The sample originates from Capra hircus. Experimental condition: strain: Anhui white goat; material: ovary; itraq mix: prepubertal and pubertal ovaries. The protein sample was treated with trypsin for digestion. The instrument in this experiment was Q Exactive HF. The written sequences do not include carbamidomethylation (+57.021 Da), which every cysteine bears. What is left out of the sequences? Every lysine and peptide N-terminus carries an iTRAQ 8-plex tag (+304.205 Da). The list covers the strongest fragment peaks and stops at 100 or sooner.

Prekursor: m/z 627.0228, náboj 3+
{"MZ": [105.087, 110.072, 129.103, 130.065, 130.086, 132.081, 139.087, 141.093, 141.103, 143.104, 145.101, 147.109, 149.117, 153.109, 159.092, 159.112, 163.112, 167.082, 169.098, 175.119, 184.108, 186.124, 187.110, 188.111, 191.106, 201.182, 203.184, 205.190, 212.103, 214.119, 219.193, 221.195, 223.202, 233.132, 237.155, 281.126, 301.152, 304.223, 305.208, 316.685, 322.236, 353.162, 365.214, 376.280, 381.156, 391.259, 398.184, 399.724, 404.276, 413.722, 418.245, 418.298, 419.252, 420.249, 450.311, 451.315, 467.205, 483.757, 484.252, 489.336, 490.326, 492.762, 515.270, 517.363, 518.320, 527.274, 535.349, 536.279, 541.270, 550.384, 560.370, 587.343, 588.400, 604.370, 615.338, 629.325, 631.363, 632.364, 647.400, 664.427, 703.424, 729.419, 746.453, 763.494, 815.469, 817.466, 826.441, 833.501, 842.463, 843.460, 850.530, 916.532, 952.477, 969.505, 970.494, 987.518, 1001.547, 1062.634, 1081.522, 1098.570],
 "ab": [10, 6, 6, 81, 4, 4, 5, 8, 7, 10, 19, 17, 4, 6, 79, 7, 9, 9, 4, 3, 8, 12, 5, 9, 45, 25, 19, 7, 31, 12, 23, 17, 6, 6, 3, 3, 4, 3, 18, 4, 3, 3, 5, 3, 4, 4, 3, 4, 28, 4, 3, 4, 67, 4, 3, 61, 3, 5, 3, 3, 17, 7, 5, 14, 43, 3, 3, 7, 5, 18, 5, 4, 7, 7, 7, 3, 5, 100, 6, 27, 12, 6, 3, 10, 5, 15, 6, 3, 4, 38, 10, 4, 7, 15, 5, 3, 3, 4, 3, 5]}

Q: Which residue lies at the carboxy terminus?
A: Lysine [K].

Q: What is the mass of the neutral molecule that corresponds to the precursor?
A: Result 1878.047 Da; calc: (m/z − 1.00728) × 3.

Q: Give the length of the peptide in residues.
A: The peptide has 11 residues.

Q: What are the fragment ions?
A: 451.315 y1; 550.384 y2; 664.427 y3; 763.494 y4; 850.530 y5; 419.252 b1; 518.320 b2; 632.364 b3; 729.419 b4; 843.460 b5; 647.400 y3-NH3; 833.501 y5-NH3; 615.338 b3-NH3; 826.441 b5-NH3; 1098.570 b7-H2O; 391.259 a1; 490.326 a2; 604.370 a3; 815.469 a5; 184.108 NP-CO internal; 186.124 VN-CO internal; 212.103 NP internal; 214.119 VN internal; 301.152 SVN internal; 159.092 immonium W

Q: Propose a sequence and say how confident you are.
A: NVNPNWSVNVK (secure, 99%)

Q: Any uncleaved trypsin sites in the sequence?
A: There are none.

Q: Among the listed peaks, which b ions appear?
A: b1, b2, b3, b4 and b5.